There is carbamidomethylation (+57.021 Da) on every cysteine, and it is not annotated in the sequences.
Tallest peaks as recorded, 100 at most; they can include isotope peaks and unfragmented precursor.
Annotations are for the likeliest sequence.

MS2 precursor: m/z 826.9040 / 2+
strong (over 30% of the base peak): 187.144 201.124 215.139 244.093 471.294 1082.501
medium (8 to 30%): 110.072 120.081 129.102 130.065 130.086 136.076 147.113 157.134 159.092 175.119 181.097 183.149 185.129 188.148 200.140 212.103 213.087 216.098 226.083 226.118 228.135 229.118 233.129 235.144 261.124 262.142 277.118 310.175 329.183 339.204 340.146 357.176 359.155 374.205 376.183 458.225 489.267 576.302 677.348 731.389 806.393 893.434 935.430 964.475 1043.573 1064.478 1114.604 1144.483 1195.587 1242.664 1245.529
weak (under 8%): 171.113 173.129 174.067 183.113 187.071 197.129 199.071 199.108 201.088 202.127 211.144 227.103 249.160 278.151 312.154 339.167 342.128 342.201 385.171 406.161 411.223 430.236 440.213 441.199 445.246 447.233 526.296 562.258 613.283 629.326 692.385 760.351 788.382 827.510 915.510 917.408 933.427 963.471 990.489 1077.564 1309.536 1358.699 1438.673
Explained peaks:
147.113 → y1 +K
262.142 → y2 +D
376.183 → y3 +N
489.267 → y4 +L
576.302 → y5 +S
677.348 → y6 +T
806.393 → y7 +E
935.430 → y8 +E
1082.501 → y9 +F
1195.587 → y10 +I
1438.673 → y12 +NE
215.139 → b2 +TL
329.183 → b3 +N
458.225 → b4 +E
129.102 → y1-H2O
130.086 → y1-NH3
359.155 → y3-NH3
788.382 → y7-H2O
197.129 → b2-H2O
312.154 → b3-NH3
440.213 → b4-H2O
441.199 → b4-NH3
187.144 → a2
339.167 → internal-LNE-H2O
357.176 → internal-LNE
406.161 → internal-FEE
120.081 → F immonium
188.148 → a2 isotope
Rank 1: TLNEIFEETSLNDK
How sure: secure, 99%
Chemical formula: C71H113N17O28 | Calculated mass: 1651.7941 Da | Cleavages seen: 12 of 13 | From protein: Glutathione synthetase (LOC118277326, A0A9R0DSG3) | Taxon: Spodoptera frugiperda

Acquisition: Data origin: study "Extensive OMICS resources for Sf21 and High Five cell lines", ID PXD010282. Species in the dataset: Spodoptera frugiperda and Trichoplusia ni. Recorded for this sample: strain: Sf21; material: cells; extract: tryptic peptides, high pH reversed-phase prefractionated; method: MaxQuant Andromeda peak list, HCD FTMS. Proteolytic enzyme: trypsin. Note that fragments of known charge are reported as if singly charged.